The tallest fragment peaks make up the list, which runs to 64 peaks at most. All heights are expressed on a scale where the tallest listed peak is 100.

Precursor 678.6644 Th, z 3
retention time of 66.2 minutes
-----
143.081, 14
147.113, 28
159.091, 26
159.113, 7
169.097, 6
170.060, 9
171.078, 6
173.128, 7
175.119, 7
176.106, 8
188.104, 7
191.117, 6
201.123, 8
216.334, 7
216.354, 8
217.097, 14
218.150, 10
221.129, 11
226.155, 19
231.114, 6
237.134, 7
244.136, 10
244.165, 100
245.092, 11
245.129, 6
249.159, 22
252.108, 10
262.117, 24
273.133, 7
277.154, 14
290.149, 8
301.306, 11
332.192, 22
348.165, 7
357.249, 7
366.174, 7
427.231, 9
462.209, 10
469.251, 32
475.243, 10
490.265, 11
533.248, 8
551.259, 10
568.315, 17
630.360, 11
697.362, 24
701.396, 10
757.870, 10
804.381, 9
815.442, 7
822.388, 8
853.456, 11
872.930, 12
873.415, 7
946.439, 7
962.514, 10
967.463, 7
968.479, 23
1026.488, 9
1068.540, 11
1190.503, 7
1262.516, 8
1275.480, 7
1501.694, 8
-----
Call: EVQFNWYVDGVEVHNAK
Conf.: confident, 99%
Calculated monoisotopic mass: 2032.9643 Da
Precursor mass error: +3.5 ppm
Intensity explained: 28%
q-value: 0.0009
Peptide ends: one end was not made by the enzyme
Assignments: 469.25 [y4], 147.11 [y1], 159.09 [imm W], 697.36 [y6], 968.48 [y9], 332.19 [y3], 568.32 [y5], 853.46 [y8], 218.15 [y2], 427.23 [y8++], 201.12 [a2], 366.17 [int(EVH)], 348.17 [int(EVH-H2O)]

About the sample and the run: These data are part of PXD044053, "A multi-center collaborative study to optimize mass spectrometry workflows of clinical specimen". Biological source: Homo sapiens. The peptides come from proteins digested with trypsin. Method used for fragmentation: HCD.